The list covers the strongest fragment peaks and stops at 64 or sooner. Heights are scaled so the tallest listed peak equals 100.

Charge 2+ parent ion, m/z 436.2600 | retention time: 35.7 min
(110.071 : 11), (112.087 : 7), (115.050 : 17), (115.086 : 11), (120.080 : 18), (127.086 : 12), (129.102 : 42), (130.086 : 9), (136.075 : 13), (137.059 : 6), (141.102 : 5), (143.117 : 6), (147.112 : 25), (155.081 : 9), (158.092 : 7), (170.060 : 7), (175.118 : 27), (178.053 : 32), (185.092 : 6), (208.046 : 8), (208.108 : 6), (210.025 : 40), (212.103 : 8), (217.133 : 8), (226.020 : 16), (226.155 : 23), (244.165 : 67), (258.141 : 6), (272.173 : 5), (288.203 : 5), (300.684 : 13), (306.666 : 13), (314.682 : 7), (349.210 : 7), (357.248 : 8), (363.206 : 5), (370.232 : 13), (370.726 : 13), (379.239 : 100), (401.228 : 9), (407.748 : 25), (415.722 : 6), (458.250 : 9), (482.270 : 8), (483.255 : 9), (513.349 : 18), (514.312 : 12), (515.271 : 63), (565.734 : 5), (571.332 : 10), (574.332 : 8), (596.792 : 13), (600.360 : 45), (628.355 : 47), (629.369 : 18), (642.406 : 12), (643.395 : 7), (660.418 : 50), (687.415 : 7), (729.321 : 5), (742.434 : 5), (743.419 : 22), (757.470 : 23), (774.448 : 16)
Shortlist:
1) NPFRIPK	0.99
Modifications: none
Chemical formula: C41H66N12O9
Precursor error: -2.4 ppm
Matched intensity: 56%
Residues the ladder does not order: none
Interpreted peaks:
| m/z | ion |
|---|---|
| 112.087 | Imm-R-17 |
| 120.080 | Imm-F |
| 129.102 | y1-18 |
| 130.086 | y1-17 |
| 147.112 | y1 |
| 212.103 | b2 |
| 226.155 | y2-18 |
| 244.165 | y2 |
| 258.141 | b4^2+ |
| 314.682 | b5^2+ |
| 357.248 | y3 |
| 363.206 | b6^2+ |
| 370.726 | y6-17^2+ |
| 379.239 | y6^2+ |
| 401.228 | internal-PFR |
| 513.349 | y4 |
| 514.312 | internal-PFRI |
| 515.271 | b4 |
| 600.360 | a5 |
| 628.355 | b5 |
| 643.395 | y5-17 |
| 660.418 | y5 |
| 757.470 | y6 |

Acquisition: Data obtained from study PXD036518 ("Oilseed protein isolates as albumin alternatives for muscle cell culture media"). Sample conditions: organism: Brassica napus; material: rapeseed protein isolate; extract: alkaline extraction, acid precipitation, soluble at pH 7.2, ultrafiltration 3 kDa. Cleaved with trypsin. Fragmentation by HCD; spectra measured on Orbitrap Exploris 480.